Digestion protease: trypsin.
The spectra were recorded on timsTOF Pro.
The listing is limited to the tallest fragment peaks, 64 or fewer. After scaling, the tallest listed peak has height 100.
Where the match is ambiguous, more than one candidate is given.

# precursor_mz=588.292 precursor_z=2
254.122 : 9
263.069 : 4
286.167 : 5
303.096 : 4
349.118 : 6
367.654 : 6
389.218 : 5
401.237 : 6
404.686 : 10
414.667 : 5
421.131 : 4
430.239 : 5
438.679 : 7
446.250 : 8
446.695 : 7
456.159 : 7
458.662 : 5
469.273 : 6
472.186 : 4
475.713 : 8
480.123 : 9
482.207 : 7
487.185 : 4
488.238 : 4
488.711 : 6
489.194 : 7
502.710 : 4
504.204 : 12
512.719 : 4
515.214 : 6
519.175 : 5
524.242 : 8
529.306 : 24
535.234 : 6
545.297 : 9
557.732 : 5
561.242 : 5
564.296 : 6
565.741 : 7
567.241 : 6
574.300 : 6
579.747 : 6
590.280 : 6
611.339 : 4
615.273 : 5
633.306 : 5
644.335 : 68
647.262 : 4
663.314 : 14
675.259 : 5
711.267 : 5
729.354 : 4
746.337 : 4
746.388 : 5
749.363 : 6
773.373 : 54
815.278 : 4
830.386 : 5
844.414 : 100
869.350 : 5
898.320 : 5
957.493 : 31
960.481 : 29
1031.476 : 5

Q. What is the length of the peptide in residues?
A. 11 residues.

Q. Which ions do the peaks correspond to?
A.
- 430.239: y4
- 529.306: y5
- 644.335: y6
- 647.262: b6
- 746.337: b7
- 773.373: y7
- 844.414: y8
- 957.493: y9

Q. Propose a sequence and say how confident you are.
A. SMLAEDVAPSR
Assignment confidence: firm

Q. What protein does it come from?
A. BatB protein (BKM63_04770, A0A1J7BXZ9), residues 100 to 110; the same sequence is also encoded elsewhere (other genes: 1).